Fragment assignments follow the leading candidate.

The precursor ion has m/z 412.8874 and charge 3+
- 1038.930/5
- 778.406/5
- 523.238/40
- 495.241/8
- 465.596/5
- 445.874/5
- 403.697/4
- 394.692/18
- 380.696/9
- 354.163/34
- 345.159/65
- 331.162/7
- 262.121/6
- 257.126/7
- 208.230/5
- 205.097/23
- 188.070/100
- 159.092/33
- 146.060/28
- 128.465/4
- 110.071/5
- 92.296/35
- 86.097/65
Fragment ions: 86.097 is immonium L/I | 110.071 is immonium H | 159.092 is immonium W | 205.097 is y1+ | 262.121 is b4++ | 345.159 is b6-H2O++ | 354.163 is b6++ | 394.692 is b7-H2O++ | 403.697 is b7++ | 495.241 is a4+ | 523.238 is b4+
Peptide call: DRNHPSVIIW [85%]; something unlisted [15%]
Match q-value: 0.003; Measured neutral mass: 1235.640 Da; Specificity: one end was not made by the enzyme; Order taken from the database: D1-H4, P5-S6

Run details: The digestion used trypsin. Fragmentation | HCD.